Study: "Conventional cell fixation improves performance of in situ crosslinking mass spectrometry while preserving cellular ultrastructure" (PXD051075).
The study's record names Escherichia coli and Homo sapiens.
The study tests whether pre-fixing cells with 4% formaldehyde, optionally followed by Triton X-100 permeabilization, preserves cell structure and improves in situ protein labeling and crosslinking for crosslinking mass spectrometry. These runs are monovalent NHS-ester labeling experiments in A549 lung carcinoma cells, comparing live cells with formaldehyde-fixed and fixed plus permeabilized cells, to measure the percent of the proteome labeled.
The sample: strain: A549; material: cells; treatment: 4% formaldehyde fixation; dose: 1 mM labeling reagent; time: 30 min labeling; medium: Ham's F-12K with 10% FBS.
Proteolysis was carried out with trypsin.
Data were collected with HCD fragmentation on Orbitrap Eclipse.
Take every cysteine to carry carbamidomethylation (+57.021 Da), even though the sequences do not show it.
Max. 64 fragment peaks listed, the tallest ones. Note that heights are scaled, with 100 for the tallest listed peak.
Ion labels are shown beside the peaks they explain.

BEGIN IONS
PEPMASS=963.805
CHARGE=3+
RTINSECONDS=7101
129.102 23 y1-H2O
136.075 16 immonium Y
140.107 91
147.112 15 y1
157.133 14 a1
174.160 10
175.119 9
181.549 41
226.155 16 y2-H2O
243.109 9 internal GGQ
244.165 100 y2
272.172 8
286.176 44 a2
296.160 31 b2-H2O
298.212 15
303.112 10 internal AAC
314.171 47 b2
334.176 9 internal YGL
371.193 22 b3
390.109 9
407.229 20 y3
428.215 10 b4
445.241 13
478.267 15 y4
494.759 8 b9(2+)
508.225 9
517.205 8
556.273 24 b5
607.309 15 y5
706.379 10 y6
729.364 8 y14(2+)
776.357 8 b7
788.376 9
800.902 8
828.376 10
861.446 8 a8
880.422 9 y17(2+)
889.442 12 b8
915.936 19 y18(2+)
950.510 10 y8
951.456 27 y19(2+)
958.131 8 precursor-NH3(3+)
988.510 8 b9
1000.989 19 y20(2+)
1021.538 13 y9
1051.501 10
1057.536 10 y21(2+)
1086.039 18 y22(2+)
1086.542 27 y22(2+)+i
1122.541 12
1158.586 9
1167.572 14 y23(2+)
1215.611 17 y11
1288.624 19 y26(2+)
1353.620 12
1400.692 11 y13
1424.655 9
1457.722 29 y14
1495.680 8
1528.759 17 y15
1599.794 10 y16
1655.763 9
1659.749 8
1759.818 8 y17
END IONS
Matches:
1. K[Propionyl]EGGQYGLVAACAAGGQGHAMIVEAYPK (0.90)
Chemical formula: C126H197N35O39S2; Matched intensity: 71%; Backbone bonds with an ion: 23 of 27; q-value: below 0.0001; Protein match: Trifunctional enzyme subunit beta, mitochondrial (HADHB, P55084); Position in protein: 447-474; Residues whose order the peaks leave open: K1-E2, G16-Q17, G18-H19, M21-I22